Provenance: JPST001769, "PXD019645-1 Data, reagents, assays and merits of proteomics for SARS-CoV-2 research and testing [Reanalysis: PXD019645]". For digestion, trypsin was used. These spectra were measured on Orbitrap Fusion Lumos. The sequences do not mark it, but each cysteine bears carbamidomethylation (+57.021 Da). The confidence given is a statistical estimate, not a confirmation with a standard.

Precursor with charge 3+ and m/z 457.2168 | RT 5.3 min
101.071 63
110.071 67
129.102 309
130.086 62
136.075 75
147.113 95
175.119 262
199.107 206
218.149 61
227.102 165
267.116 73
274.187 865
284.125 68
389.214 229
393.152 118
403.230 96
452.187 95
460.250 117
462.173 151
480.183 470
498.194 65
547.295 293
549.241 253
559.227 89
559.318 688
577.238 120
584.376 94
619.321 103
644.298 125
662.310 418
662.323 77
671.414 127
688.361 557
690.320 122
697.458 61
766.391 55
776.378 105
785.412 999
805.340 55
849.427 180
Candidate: EGSHSPLDSADVR
Reliability: confident, 99%
Formula: C55H88N18O23; Precursor error: +1.2 ppm; Intensity explained: 37%; Bonds covered: 6 of 12; Precursor neutral mass: 1368.629 Da
Fragment annotation: 110.07 immonium H, 175.12 y1, 274.19 y2, 389.21 y3, 393.15 b4-H2O, 460.25 y4, 480.18 b5-H2O, 498.19 b5, 577.24 b6-H2O, 644.30 y6-H2O, 662.31 y6, 690.32 b7-H2O, 805.34 b8-H2O